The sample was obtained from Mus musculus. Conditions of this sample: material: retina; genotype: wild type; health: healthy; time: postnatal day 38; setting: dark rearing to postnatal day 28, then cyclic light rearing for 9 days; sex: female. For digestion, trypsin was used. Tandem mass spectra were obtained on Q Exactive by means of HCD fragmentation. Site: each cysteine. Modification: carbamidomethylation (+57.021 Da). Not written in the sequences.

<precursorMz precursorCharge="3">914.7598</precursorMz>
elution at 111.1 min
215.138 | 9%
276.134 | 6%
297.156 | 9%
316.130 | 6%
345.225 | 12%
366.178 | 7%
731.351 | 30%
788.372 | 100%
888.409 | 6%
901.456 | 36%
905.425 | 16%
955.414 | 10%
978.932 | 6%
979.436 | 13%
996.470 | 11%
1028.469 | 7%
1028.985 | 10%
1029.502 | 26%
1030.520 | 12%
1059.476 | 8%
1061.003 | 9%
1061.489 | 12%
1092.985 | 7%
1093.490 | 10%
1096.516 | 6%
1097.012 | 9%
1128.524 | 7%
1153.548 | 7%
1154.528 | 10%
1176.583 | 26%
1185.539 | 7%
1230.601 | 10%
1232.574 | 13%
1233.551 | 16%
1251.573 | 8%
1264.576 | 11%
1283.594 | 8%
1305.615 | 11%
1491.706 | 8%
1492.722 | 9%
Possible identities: unidentified
Precursor neutral mass: 2741.258 Da